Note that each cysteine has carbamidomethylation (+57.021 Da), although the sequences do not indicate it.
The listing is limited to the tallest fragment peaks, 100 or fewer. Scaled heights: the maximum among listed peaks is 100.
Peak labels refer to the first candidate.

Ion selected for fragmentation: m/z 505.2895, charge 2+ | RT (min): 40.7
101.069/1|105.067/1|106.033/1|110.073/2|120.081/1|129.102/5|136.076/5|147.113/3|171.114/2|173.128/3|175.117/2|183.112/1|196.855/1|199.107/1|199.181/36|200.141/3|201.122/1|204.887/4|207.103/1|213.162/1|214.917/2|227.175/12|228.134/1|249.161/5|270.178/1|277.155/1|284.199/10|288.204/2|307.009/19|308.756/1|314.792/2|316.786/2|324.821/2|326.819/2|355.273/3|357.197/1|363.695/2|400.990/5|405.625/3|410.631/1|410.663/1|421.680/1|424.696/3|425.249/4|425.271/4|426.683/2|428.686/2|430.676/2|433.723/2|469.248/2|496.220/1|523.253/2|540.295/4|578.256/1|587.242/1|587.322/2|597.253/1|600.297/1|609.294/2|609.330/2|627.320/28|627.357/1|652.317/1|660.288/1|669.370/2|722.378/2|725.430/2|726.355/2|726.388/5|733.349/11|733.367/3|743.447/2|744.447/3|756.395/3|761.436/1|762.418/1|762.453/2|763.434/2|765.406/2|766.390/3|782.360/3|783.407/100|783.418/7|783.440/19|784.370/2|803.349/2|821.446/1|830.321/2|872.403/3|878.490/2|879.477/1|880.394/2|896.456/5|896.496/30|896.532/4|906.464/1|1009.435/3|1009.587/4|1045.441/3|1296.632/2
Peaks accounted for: 175.117 y1 +R, 288.204 y2 +I, 540.295 y4 +DH, 627.320 y5 +S, 726.388 y6 +V, 363.695 y6++, 783.407 y7 +G, 896.496 y8 +L, 227.175 b2 +IL, 284.199 b3 +G, 722.378 b7, 523.253 y4-NH3, 765.406 y7-H2O, 766.390 y7-NH3, 878.490 y8-H2O, 879.477 y8-NH3, 199.181 a2, 171.114 int(LG), 270.178 int(LGV), 110.073 imm(H)
Sequences that fit:
1. ILGVSDHIR (prob. 99%)
Mods: none
Calculated mass: 1008.5716 Da
Mass error: -7.1 ppm
Share of listed intensity explained: 53%
Bond coverage: 7 of 8
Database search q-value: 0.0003
Measured neutral mass: 1008.564 Da
Order taken from the database: D6-H7

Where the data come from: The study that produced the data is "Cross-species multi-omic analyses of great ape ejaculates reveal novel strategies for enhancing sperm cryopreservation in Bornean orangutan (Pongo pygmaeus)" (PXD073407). Species in the dataset: Pan troglodytes and Pongo pygmaeus. Sample details: material: sperm cells. enzyme=trypsin. Spectrometer: Orbitrap Fusion.